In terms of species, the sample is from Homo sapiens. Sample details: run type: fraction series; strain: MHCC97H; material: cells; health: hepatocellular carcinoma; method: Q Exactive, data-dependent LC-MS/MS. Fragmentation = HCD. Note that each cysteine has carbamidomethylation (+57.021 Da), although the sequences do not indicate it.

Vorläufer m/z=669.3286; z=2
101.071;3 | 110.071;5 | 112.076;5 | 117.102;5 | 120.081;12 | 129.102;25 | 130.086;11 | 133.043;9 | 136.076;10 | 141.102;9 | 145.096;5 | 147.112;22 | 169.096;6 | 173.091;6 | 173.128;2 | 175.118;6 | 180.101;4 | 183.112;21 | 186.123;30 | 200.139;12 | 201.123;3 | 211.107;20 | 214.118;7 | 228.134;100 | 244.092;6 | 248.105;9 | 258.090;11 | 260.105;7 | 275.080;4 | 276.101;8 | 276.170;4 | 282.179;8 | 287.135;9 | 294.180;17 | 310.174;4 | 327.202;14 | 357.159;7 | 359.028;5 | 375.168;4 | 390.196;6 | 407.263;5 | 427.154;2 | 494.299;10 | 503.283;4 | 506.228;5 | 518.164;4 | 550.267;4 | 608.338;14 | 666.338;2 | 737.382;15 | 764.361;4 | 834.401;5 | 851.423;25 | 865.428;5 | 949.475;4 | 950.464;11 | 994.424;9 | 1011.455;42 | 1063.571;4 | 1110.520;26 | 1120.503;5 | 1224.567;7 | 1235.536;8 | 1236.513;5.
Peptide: INVCNENSLFK, 99%
PTMs: only the fixed ones
Calculated mass: 1336.6445 Da
Precursor mass error: -1.4 ppm
From protein: Clathrin heavy chain 1 (CLTC, Q00610)
Residues: 931-941
Neutral mass: 1336.643 Da
Assigned peaks:
mz,ion
120.081,imm. F
129.102,y1-H2O+
130.086,y1-NH3+
133.043,imm. C(cam)
147.112,y1+
173.128,int. SL-CO
183.112,int. SL-H2O
186.123,int. NV-CO
200.139,a2+
201.123,int. SL
211.107,b2-NH3+
214.118,int. NV
228.134,b2+
244.092,int. NE
260.105,int. VC
275.080,int. CN
276.170,y2-H2O+
294.180,y2+
310.174,b3-NH3+
327.202,b3+
407.263,y3+
494.299,y4+
506.228,y8++
518.164,int. CNEN
608.338,y5+
737.382,y6+
834.401,y7-NH3+
851.423,y7+
994.424,y8-NH3+
1011.455,y8+
1110.520,y9+
1224.567,y10+